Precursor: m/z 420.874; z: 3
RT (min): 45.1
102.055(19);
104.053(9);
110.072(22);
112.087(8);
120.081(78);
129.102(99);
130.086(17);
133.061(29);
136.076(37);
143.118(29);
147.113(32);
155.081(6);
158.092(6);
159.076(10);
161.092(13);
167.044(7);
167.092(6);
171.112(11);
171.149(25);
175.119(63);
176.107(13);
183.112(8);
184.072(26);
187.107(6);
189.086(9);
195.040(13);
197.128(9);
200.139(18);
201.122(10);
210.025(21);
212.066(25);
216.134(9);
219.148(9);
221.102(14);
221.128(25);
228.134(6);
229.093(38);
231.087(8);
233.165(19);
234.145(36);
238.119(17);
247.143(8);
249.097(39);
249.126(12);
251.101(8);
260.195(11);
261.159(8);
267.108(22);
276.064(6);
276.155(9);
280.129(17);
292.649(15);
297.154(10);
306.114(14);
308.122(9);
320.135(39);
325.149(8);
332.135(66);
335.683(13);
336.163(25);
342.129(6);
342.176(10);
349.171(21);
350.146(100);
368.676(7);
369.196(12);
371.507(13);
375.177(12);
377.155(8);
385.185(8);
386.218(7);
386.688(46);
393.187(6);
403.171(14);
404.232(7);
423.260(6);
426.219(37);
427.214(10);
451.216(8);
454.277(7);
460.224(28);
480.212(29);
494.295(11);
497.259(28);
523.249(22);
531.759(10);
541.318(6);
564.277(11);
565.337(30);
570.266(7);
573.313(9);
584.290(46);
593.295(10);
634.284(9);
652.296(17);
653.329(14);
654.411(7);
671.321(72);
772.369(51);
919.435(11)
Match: NNLFTSSAGH[Carbamidomethyl]R
Confidence: very likely, 90%
Modified residues: carbamidomethylation on H10 | Chemical formula: C52H81N19O18 | Share of listed intensity explained: 32% | Bond coverage: 9 of 10 | Protein's organism: Mus musculus | Residues the ladder does not order: none
Fragment ions: imm(F) = 120.081; y6 = 671.321; y1 = 175.119; y7 = 772.369; y7²⁺ = 386.688; y5 = 584.290; b2 = 229.093; y3 = 426.219; y4 = 497.259; y8²⁺ = 460.224; y6²⁺ = 336.163; b2-NH3 = 212.066; imm(H) = 110.072; y5²⁺ = 292.649; y2 = 369.196; y8 = 919.435; b3 = 342.176; y8-H2O²⁺ = 451.216; b3-NH3 = 325.149; imm(R-NH3) = 112.087; y1-NH3 = 158.092

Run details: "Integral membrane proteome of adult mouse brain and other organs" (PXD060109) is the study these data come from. The sample was prepared from Mus musculus. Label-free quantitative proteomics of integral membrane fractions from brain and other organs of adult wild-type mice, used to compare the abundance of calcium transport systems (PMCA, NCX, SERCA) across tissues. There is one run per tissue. Sample conditions: genotype: wild type; material: bladder; extract: integral membrane fraction (carbonate-extracted); time: adult. The enzyme used for digestion was trypsin.